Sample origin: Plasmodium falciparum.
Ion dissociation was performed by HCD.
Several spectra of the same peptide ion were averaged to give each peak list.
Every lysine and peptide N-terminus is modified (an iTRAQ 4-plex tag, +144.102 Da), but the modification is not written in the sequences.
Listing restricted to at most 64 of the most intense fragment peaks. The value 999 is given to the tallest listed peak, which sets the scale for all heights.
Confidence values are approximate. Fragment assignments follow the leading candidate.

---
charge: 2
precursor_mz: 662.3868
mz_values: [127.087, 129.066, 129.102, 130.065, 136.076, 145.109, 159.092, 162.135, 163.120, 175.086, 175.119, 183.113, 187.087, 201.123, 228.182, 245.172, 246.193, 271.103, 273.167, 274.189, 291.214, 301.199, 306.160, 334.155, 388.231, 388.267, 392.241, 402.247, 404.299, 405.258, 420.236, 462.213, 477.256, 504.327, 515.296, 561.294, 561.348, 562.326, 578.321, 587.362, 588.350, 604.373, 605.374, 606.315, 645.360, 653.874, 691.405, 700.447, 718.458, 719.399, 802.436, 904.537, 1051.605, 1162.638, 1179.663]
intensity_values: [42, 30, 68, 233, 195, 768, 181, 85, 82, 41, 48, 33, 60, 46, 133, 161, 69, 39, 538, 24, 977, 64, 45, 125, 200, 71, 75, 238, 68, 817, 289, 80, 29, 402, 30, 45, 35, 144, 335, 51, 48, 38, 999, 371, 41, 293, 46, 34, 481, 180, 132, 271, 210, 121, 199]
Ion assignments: 605.374 y4+ | 291.214 y1+ | 405.258 y2+ | 145.109 intact tag | 273.167 b1+ | 718.458 y5+ | 504.327 y3+ | 606.315 b3+ | 578.321 a3+ | 653.874 p-NH3++ | 420.236 b2+ | 904.537 y6+ | 1051.605 y7+ | 388.231 y2-NH3+ | 159.092 imm(W) | 719.399 b4+ | 245.172 a1+ | 802.436 b5-H2O+ | 334.155 int. FW | 392.241 a2+ | 587.362 y4-H2O+ | 588.350 y4-NH3+ | 201.123 int. TV | 691.405 a4+ | 306.160 int. FW-CO | 700.447 y5-H2O+ | 183.113 int. TV-H2O | 274.189 y1-NH3+
Peptide: QFWITVNK - 0.99
Theoretical neutral mass: 1322.7590 Da; Intensity explained: 78%; Cleavages seen: 7 of 7; Stretches of unproven order: none